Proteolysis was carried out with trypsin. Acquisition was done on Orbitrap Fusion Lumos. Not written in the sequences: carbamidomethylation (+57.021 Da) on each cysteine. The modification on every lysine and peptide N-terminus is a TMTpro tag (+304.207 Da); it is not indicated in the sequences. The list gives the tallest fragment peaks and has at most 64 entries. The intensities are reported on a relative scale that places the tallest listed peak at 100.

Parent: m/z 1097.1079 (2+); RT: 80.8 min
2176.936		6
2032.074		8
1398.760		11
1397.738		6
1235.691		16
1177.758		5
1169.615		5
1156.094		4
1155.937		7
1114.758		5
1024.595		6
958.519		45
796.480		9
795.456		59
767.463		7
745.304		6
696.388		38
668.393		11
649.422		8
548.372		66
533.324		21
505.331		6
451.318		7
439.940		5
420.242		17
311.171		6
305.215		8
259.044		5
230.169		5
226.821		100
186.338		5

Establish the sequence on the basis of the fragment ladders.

The 2+ precursor ion, m/z 1097.1079, has neutral mass 2192.201 Da.

y series | from C-terminus | start H2O + H+ (19.018):
y1 451.318: +432.300 = K(+304.21)
y2 548.372: +97.054 = P
y3 649.422: +101.050 = T
y4 796.480: +147.058 = F
y6 1024.595: +228.115 = a mass that would fit D + L/I, or E + V
y8 1235.691: +211.096 = a mass that would fit N + P
y9 1398.760: +163.069 = Y
Subtracting the last y ion from MH+: 794.45 = an unread stretch

b ladder from the N-terminus, baseline proton = 1.007:
b1 420.242: +419.235 = D with the terminal +304.21
b2 533.324: +113.082 = L/I
b3 696.388: +163.064 = Y
b4 795.456: +99.068 = V
b5 958.519: +163.063 = Y
b7 1169.615: +211.096 = a mass that would fit N + P
b9 1397.738: +228.123 = a mass that would fit D + L/I, or E + V

Result: DLYVY(211.096 Da)(228.123 Da)FTPK, incomplete where a mass is shown. L is written for L/I.

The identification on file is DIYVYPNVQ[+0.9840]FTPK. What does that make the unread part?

211.096 Da is PN, whose residues add up to 211.096.
228.123 Da is VQ[+0.9840], whose residues add up to 228.111.
Its calculated mass is 2192.201 Da, and the precursor gives 2192.201.

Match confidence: almost certain, 98%
Peak annotations:
305.215 → whole tag
311.171 → internal-PNV
420.242 → b(1)
451.318 → y(1)
505.331 → a(2)
533.324 → b(2)
548.372 → y(2)
649.422 → y(3)
668.393 → a(3)
696.388 → b(3)
767.463 → a(4)
795.456 → b(4)
796.480 → y(4)
958.519 → b(5)
1024.595 → y(6)
1169.615 → b(7)
1235.691 → y(8)
1397.738 → b(9)
1398.760 → y(9)